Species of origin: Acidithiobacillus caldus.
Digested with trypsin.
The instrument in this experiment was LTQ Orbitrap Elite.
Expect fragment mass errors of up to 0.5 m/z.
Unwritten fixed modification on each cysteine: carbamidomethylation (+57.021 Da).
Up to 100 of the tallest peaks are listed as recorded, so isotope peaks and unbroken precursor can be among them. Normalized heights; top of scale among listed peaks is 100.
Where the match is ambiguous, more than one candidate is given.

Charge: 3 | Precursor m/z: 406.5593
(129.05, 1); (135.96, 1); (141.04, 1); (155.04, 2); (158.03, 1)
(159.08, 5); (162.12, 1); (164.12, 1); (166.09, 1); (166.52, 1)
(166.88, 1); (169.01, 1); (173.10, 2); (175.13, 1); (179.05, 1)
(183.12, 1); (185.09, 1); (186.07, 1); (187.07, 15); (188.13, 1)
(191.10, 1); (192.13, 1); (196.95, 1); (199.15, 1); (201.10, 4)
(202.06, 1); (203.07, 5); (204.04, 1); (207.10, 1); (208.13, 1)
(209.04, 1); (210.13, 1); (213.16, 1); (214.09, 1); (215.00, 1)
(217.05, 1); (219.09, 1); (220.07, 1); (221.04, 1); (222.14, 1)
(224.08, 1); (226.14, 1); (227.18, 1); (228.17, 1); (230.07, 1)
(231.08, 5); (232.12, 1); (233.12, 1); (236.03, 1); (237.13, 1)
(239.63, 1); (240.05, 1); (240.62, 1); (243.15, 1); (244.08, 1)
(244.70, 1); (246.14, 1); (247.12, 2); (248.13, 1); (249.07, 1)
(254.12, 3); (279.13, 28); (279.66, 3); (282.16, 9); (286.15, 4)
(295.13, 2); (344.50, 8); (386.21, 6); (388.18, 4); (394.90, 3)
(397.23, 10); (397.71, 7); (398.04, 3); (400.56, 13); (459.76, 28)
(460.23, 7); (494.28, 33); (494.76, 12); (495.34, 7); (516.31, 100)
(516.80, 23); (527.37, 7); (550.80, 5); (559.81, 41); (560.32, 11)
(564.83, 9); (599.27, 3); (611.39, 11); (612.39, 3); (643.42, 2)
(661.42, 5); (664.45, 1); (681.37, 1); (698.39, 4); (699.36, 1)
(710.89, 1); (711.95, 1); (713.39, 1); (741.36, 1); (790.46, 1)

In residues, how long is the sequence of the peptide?
The peptide is 10 residues long.

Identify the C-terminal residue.
R, arginine.

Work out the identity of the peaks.
460.23 (y3), 279.13 (y4²⁺), 386.21 (y6²⁺), 459.76 (y7²⁺), 516.31 (y8²⁺), 559.81 (y9²⁺), 187.07 (b2), 661.42 (b6), 282.16 (b3-H2O), 159.08 (a2), 400.56 (parent-H2O³⁺)

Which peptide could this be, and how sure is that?
VSLFVDPERR
Assignment confidence: 0.99

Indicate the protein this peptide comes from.
Pyridoxine 5'-phosphate synthase (pdxJ, A0A1E7YQK4), residues 128 to 137.

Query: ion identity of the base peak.
For m/z 516.31, the assignment is y8²⁺: the last 8 residues (LFVDPERR), charge 2+.

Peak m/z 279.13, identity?
Peak m/z 279.13 -> y4²⁺: the last 4 residues (PERR), charge 2+.

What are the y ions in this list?
y3, y4, y6, y7, y8 and y9.